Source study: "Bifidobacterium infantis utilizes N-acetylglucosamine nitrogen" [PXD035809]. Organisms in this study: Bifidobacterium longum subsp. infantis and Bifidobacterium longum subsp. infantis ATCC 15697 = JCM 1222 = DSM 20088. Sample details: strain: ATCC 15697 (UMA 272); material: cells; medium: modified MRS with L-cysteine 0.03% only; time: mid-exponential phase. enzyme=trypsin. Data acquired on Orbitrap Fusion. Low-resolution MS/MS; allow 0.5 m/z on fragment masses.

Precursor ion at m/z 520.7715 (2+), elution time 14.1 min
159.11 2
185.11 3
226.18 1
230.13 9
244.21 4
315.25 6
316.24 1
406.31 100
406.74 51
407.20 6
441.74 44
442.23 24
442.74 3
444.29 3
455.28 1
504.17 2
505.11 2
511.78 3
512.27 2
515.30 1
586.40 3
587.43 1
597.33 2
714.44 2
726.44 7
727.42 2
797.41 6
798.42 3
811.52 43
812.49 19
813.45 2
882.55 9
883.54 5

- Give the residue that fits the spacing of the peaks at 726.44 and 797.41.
  The two peaks differ by 70.97; this matches alanine (A), residue mass 71.04.

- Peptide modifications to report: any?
  No, there is none to report.

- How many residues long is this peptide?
  Its length is 11 residues.

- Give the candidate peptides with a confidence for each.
  1) SAAPQAAEAPK (very strong)

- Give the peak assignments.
  b2 at 159.11; y2-H2O at 226.18; b3 at 230.13; y2 at 244.21; y3 at 315.25; y8++ at 406.31; y9++ at 441.74; y4 at 444.29; b5 at 455.28; parent-H2O++ at 511.78; y6 at 586.40; y6 iso1 at 587.43; b7 at 597.33; b8 at 726.44; b8 iso1 at 727.42; b9 at 797.41; b9 iso1 at 798.42; y8 at 811.52; y8 iso1 at 812.49; y9 at 882.55; y9 iso1 at 883.54